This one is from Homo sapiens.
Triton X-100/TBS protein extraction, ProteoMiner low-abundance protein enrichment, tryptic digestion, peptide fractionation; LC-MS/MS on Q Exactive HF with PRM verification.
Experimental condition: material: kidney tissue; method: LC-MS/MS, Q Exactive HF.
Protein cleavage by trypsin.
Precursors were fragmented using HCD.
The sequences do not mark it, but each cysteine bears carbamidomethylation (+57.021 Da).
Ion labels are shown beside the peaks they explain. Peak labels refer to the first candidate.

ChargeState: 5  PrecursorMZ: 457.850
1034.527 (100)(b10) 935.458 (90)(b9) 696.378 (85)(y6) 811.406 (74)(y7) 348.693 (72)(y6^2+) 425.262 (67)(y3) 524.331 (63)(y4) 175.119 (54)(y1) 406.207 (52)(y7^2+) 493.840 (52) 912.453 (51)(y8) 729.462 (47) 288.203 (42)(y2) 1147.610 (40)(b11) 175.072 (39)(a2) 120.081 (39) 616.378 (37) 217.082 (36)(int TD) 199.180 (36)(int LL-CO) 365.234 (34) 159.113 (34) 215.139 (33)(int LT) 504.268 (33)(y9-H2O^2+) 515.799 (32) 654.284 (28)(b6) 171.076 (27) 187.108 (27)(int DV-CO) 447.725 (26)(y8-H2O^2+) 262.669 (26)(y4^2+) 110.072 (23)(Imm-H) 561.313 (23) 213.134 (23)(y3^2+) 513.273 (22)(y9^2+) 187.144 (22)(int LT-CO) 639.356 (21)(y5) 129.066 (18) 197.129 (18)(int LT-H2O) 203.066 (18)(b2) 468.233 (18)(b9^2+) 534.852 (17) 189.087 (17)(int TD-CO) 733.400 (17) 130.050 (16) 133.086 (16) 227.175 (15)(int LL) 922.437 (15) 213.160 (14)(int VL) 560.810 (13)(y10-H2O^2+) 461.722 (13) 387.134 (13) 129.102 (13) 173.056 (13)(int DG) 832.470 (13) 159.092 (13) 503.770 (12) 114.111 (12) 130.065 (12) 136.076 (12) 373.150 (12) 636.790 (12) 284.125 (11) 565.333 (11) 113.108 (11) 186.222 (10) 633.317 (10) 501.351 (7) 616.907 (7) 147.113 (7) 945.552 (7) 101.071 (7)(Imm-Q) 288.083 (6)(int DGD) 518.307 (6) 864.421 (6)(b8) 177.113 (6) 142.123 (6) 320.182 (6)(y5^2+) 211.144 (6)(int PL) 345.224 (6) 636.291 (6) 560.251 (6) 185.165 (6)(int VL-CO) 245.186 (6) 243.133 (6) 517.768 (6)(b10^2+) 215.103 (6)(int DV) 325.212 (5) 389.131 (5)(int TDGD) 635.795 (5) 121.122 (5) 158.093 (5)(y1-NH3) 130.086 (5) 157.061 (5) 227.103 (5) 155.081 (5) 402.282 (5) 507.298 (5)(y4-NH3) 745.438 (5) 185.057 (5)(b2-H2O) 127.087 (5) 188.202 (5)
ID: DSSQVHPLAVLLLTDGDVHIR [99%]
Elemental formula: C100H165N29O32; Calculated mass: 2284.2175 Da; Share of listed intensity explained: 65%; Bonds covered: 15 of 20; Protein: ATP-dependent RNA helicase DHX30 (DHX30, Q7L2E3); Residues: 1090-1110; Taxon: Homo sapiens; Residues the ladder does not order: D1-S2, S3-H6, P7-L8